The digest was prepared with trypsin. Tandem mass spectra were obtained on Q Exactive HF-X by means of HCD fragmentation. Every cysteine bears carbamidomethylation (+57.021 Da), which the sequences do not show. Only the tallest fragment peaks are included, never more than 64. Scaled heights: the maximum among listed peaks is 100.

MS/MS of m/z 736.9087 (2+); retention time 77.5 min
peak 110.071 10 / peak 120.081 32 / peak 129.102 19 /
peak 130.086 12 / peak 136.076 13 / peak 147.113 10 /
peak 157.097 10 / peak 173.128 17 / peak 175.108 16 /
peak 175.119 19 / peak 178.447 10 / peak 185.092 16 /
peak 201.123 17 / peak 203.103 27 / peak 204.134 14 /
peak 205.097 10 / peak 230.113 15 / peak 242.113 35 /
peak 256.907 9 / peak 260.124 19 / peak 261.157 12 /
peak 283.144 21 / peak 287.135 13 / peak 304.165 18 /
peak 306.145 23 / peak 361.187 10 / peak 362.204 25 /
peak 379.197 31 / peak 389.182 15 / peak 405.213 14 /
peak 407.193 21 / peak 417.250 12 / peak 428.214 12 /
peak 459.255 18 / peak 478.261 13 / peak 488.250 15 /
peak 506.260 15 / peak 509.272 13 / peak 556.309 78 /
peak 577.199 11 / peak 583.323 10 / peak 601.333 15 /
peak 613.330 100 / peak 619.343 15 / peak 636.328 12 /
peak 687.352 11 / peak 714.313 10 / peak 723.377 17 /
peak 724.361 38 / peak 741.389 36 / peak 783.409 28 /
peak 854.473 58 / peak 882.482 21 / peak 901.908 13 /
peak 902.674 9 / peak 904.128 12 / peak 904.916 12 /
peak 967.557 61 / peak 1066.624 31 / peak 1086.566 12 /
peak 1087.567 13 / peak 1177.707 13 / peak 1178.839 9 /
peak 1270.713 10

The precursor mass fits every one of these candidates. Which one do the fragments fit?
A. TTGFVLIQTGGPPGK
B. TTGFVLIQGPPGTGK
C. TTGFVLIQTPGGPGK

(B)
In terms of matched b and y ions, the counts are 13 for A, 16 for B and 13 for C.

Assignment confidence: 99%
Peak identities: 147.113: y1 | 204.134: y2 | 362.204: y4 | 459.255: y5 | 556.309: y6 | 613.330: y7 | 741.389: y8 | 854.473: y9 | 967.557: y10 | 1066.624: y11 | 1270.713: y13 | 203.103: b2 | 260.124: b3 | 407.193: b4 | 506.260: b5 | 619.343: b6 | 129.102: y1-18 | 130.086: y1-17 | 723.377: y8-18 | 724.361: y8-17 | 185.092: b2-18 | 242.113: b3-18 | 389.182: b4-18 | 488.250: b5-18 | 601.333: b6-18 | 175.108: a2 | 379.197: a4 | 205.097: internal GF | 304.165: internal GFV | 306.145: internal TGF | 405.213: internal TGFV | 417.250: internal GFVL | 120.081: F immonium